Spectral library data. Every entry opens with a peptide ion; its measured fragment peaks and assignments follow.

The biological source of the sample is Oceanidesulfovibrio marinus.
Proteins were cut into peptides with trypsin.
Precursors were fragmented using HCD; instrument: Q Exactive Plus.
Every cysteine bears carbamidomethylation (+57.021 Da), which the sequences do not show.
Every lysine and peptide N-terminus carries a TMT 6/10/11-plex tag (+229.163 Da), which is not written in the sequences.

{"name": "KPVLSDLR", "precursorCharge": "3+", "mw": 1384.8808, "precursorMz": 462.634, "mz_values": [136.0755, 149.0446, 156.1130, 158.0921, 167.0551, 169.1331, 175.1188, 185.1144, 188.1589, 197.1281, 221.0411, 225.0426, 230.1698, 270.1914, 271.1759, 279.7191, 280.2196, 288.2024, 294.2170, 297.6810, 329.2381, 341.0169, 342.7437, 359.0276, 376.2754, 378.2801, 392.2777, 429.0879, 429.3017, 432.3130, 433.3069, 445.1198, 448.8182, 492.3358, 500.8494, 512.2710, 513.8577, 540.8456, 549.3475, 549.8491, 578.8672, 587.4264, 603.3435, 606.3879, 614.3834, 614.8840, 616.3900, 799.4670, 940.5665, 941.5633, 944.5724], "intensity_values": [20, 58, 19, 27, 38, 19, 149, 29, 12, 20, 31, 20, 125, 11, 45, 11, 158, 999, 159, 23, 13, 106, 11, 508, 18, 36, 48, 197, 17, 11, 13, 18, 44, 34, 13, 15, 54, 23, 63, 922, 10, 37, 22, 13, 56, 63, 49, 82, 26, 35, 20], "ann": ["", "", "", "y1-NH3", "", "int PV-CO", "y1", "", "", "int PV", "", "", "intact tag", "y2-H2O", "y2-NH3", "", "", "y2", "b1++", "", "", "", "b2++", "", "", "", "b3++", "", "", "", "", "", "b4++", "b5++", "", "int PVLSD", "", "b6-H2O++", "", "b6++", "", "b1", "y5", "b7++", "", "", "", "y7", "", "", ""]}
Probability correct: 99%

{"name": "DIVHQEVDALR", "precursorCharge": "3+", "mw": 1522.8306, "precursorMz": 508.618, "mz_values": [101.0713, 110.0715, 112.0871, 155.0926, 158.0922, 175.1189, 212.1029, 213.0866, 215.1021, 220.6772, 230.1132, 230.1698, 240.0977, 241.0817, 249.0981, 258.1083, 266.1247, 271.1763, 286.1390, 287.1708, 288.2025, 301.6685, 325.7123, 333.7100, 343.2535, 345.1968, 347.7075, 356.2207, 359.2395, 376.2748, 397.7108, 397.7395, 406.7161, 411.7367, 430.2860, 454.1934, 455.1767, 458.2804, 462.2602, 466.7322, 467.7422, 474.2664, 476.2578, 484.2515, 502.6122, 502.9418, 525.7922, 529.3547, 556.3461, 557.2985, 557.3492, 573.3350, 574.7928, 583.3060, 610.3102, 618.8250, 666.4135, 684.3665, 694.4084, 702.3778, 812.4258, 813.4110, 830.4365, 967.4965], "intensity_values": [131, 999, 22, 35, 57, 260, 17, 18, 15, 55, 19, 46, 26, 25, 22, 31, 57, 33, 18, 19, 34, 14, 28, 56, 15, 162, 211, 197, 327, 15, 19, 48, 141, 230, 77, 16, 20, 391, 30, 85, 27, 177, 130, 97, 22, 199, 25, 87, 30, 15, 788, 240, 51, 126, 25, 25, 61, 41, 191, 315, 48, 130, 204, 33], "ann": ["imm Q", "imm H", "imm R-NH3", "", "y1-NH3", "y1", "", "", "int VD", "", "int QE-CO", "intact tag", "int QE-H2O", "", "", "int QE", "int HQ", "y2-NH3", "int VDA", "y5++", "y2", "", "", "", "", "b1", "b4++", "", "y3", "", "", "", "y7-H2O++", "b5++", "a2", "", "", "b2", "", "", "b6-NH3++", "y4", "b6++", "y8++", "prec-H2O+++", "prec-NH3+++", "b7++", "a3", "", "", "b3", "y5", "b8-NH3++", "b8++", "b9-NH3++", "b9++", "a4", "y6-H2O", "b4", "y6", "y7-H2O", "y7-NH3", "y7", "y8"]}
Probability correct: 99%

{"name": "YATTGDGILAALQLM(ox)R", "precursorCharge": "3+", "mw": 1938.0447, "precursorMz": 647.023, "mz_values": [110.0723, 120.0818, 136.0765, 143.1188, 157.1333, 159.0927, 173.0554, 175.1187, 185.1282, 230.0768, 230.1698, 242.1496, 248.1804, 256.1653, 258.1562, 274.1027, 297.1551, 315.6758, 322.1537, 326.1333, 338.6937, 353.1910, 371.2388, 376.2751, 393.2325, 401.6998, 410.7052, 419.7092, 435.2375, 439.2159, 441.2190, 448.2207, 464.2713, 472.7615, 473.2660, 481.7607, 490.7658, 495.7573, 499.2983, 500.7549, 504.7634, 547.3077, 561.3053, 563.2962, 565.3187, 596.8233, 612.3821, 666.3635, 676.3809, 683.4191, 723.3826, 747.4173, 754.4561, 818.4548, 838.4133, 867.5402, 894.4333, 895.4352, 931.5380, 944.5244, 945.5283, 980.5242, 1008.5193, 1121.6013], "intensity_values": [35, 91, 52, 77, 125, 33, 35, 149, 168, 56, 70, 41, 46, 63, 48, 39, 34, 51, 74, 35, 40, 45, 57, 84, 35, 35, 46, 36, 118, 45, 159, 135, 68, 34, 36, 104, 56, 27, 142, 43, 135, 34, 105, 229, 115, 37, 170, 84, 202, 278, 45, 252, 381, 286, 159, 237, 39, 999, 167, 30, 40, 98, 477, 39], "ann": ["", "", "imm Y", "", "int LA-CO", "", "int GD", "y1", "int LA", "int GDG", "intact tag", "int LQ", "", "int LAA", "y2-CH4SO", "int TGD", "", "", "y2", "", "y5++", "", "y3-CH4SO", "", "b1", "", "", "", "y3", "", "", "", "b2", "", "", "", "", "", "y4-CH4SO", "", "", "b3-H2O", "", "y4", "b3", "", "y5-CH4SO", "b4", "y5", "y6-CH4SO", "b5", "y6", "y7-CH4SO", "y7", "b6", "y8-CH4SO", "", "b7", "y8", "", "", "a8", "b8", "b9"]}
Probability correct: 99%

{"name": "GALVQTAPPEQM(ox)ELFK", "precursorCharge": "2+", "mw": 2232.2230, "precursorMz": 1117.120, "mz_values": [120.5655, 120.5709, 120.6212, 124.1210, 124.1264, 124.1768, 220.1764, 230.1700, 248.1796, 287.1904, 330.2337, 358.2283, 376.2753, 443.3162, 452.2137, 470.3100, 471.3122, 523.3435, 542.3866, 569.3796, 570.3808, 636.4266, 650.3608, 670.4432, 682.3603, 698.4385, 755.4625, 765.4706, 771.4941, 781.4756, 798.4951, 799.4872, 826.4958, 842.5279, 848.5085, 852.5129, 870.5244, 924.4467, 967.5786, 976.5649, 1040.5641, 1042.1002, 1042.6069, 1076.1141, 1076.6204, 1077.1050, 1084.6193, 1085.1201, 1108.1199, 1108.6117, 1193.6722, 1202.6642, 1266.6577, 1299.7141, 1345.7067, 1363.7129, 1370.7520, 1434.7520, 1471.8048, 1535.7953, 1599.8608, 1663.8461, 2012.1064, 2076.1050], "intensity_values": [29, 19, 26, 16, 16, 16, 75, 134, 20, 21, 24, 108, 170, 38, 19, 16, 232, 88, 48, 16, 291, 58, 63, 19, 82, 199, 21, 25, 19, 38, 21, 245, 43, 55, 26, 132, 546, 20, 30, 20, 23, 20, 36, 35, 59, 36, 76, 999, 45, 74, 24, 30, 19, 334, 22, 254, 57, 49, 41, 28, 24, 35, 25, 33], "ann": ["", "", "", "", "", "", "", "intact tag", "", "b1", "a2", "b2", "y1", "a3", "int PPEQ", "", "b3", "y2", "a4", "", "b4", "y3", "y9-CH4SO++", "a5", "y9++", "b5", "", "y4", "a6", "b6-H2O", "", "b6", "", "a7", "y5-CH4SO", "b7-H2O", "b7", "", "b8", "y6-CH4SO", "y6", "", "", "", "", "", "", "prec-CH4SO++", "prec-H2O++", "prec-NH3++", "b10", "y8-CH4SO", "y8", "y9-CH4SO", "y9-H2O", "y9", "y10-CH4SO", "y10", "y11-CH4SO", "y11", "y12-CH4SO", "y12", "", ""]}
Probability correct: 99%

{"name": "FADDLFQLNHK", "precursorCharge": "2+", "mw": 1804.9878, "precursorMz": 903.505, "mz_values": [100.3864, 100.3907, 100.4421, 100.4464, 100.4978, 110.0715, 120.0810, 136.0756, 159.1330, 173.1496, 175.1185, 175.1562, 176.1597, 184.0966, 225.8676, 230.1700, 247.1284, 248.1806, 272.1716, 315.1682, 343.2538, 348.1758, 349.2432, 376.2751, 377.2381, 448.2753, 513.3340, 546.2715, 563.3021, 627.3771, 678.3291, 740.4614, 785.4311, 791.4131, 805.3870, 824.4397, 824.9404, 825.4389, 851.4953, 868.5266, 872.4110, 876.4619, 880.9999, 894.4999, 894.9910, 938.4823, 1015.5880, 1017.5085, 1017.8548, 1050.5387, 1050.8784, 1066.5404, 1128.6730, 1179.6243, 1243.6993, 1293.6675, 1358.7236, 1429.7612, 1430.7435, 1448.7372, 1576.8380, 1631.8583, 1647.8728, 1648.8713], "intensity_values": [142, 88, 126, 80, 59, 140, 56, 54, 51, 65, 41, 54, 62, 56, 42, 999, 150, 148, 149, 41, 39, 144, 95, 711, 273, 150, 377, 51, 546, 295, 639, 173, 44, 202, 290, 41, 70, 97, 42, 98, 39, 73, 43, 160, 516, 131, 132, 46, 42, 40, 66, 176, 227, 118, 193, 122, 62, 71, 115, 41, 57, 47, 93, 187], "ann": ["", "", "", "", "", "imm H", "imm F", "", "", "", "", "", "", "", "", "intact tag", "", "", "", "", "", "", "a1", "y1", "b1", "b2", "y2", "", "b3", "y3", "b4", "y4", "", "b5", "", "", "", "", "y5-NH3", "y5", "", "", "", "prec-H2O++", "prec-NH3++", "b6", "y6", "", "", "", "", "b7", "y7", "b8", "y8", "b9", "y9", "y10", "", "", "", "", "", ""]}
Probability correct: 99%

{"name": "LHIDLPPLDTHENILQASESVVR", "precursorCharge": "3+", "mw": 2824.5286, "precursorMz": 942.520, "mz_values": [110.0714, 120.0806, 169.1334, 175.1187, 216.0976, 227.1025, 230.1697, 239.1133, 248.1804, 274.1874, 315.2581, 326.1698, 343.2534, 354.7150, 376.2748, 411.2569, 423.2231, 459.7832, 460.2863, 473.3275, 480.3123, 482.2767, 491.3003, 494.7502, 588.3168, 593.3961, 606.3297, 616.3497, 622.3677, 636.3910, 673.3722, 676.3608, 708.4232, 727.4227, 732.4158, 735.3701, 741.3882, 747.3978, 791.9105, 805.9402, 821.5072, 841.4681, 862.9614, 875.4565, 891.4592, 905.5052, 919.5016, 920.0054, 936.5151, 936.8445, 976.0449, 988.5446, 990.5284, 994.5110, 1003.0189, 1040.0746, 1059.5590, 1101.6266, 1215.6664, 1242.1459, 1243.7267, 1326.7603, 1344.7112, 1481.7817], "intensity_values": [682, 159, 142, 500, 120, 125, 457, 193, 136, 120, 145, 198, 450, 210, 347, 211, 183, 399, 473, 251, 270, 509, 105, 99, 497, 213, 132, 93, 124, 106, 144, 283, 931, 106, 99, 206, 272, 463, 347, 580, 999, 97, 651, 482, 313, 175, 403, 495, 225, 596, 187, 907, 167, 127, 429, 109, 166, 229, 502, 97, 414, 113, 434, 94], "ann": ["imm H", "", "", "y1", "", "", "intact tag", "int TH", "", "y2", "a1", "int DLP", "b1", "b4++", "", "b5++", "int DLPP", "b6++", "y4", "", "b2", "", "", "", "", "b3", "", "", "b9++", "", "", "y6", "b4", "", "b11-H2O++", "", "y13++", "y7", "y14++", "b12++", "b5", "", "b13++", "y8", "", "", "b14++", "b14++ 13C", "prec-H2O+++", "prec-NH3+++", "b15++", "y9", "", "y18-NH3++", "y18++", "b16++", "y19++", "y10", "y11", "y22++", "b9", "b10-H2O", "y12", ""]}
Probability correct: 99%